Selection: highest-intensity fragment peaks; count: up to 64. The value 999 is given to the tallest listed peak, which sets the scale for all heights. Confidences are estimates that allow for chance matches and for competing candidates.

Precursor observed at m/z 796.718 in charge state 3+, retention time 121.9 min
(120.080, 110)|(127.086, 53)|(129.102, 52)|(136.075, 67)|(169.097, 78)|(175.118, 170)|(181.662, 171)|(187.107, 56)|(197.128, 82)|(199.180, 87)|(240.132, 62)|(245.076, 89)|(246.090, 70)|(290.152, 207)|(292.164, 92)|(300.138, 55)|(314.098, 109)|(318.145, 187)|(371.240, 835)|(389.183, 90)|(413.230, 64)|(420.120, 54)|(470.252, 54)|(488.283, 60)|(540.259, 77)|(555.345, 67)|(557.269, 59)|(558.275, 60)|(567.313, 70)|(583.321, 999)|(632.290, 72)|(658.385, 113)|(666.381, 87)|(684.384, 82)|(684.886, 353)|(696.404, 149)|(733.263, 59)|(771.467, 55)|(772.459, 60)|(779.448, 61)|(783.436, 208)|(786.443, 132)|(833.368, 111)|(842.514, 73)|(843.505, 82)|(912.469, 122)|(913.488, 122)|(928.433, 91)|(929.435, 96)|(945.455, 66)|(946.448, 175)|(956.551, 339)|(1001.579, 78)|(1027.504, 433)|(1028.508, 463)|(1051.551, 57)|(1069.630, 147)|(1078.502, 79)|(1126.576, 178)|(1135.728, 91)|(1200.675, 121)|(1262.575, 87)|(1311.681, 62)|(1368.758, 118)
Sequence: W[+31.9898]VASVEELMNAVDESIPDPVR
Estimated confidence: probable
Mods: dioxidation on W1
Chemical formula: C103H162N26O37S
Calculated mass: 2387.1315 Da
Intensity explained: 58%
Bond coverage: 12 of 20
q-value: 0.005
Protein match: Elongation factor Tu (tuf, P9WNN1)
Protein positions: 186-206
Organism: Mycobacterium tuberculosis
Stretches of unproven order: W1-V2, S4-E7, M9-A11, P17-D18, P19-V20
Peak identities:
169.097	int(SV-H2O)
175.118	y1
187.107	int(SV)
197.128	int(PV)
245.076	int(DE)
246.090	int(MN)
290.152	a2
292.164	y5(2+)
300.138	b2-H2O
318.145	b2
371.240	y3
389.183	b3
557.269	b5-H2O
583.321	y5
696.404	y6
783.436	y7
833.368	b7
912.469	y8
928.433	b8-H2O
929.435	b8-H2O+i
946.448	b8
1027.504	y9
1028.508	y9+i
1126.576	y10
1262.575	b11

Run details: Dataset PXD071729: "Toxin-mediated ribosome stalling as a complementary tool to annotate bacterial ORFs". Material from Mycobacterium tuberculosis H37Rv was analysed. Digestion: trypsin. The experiment used Orbitrap Eclipse as its mass spectrometer.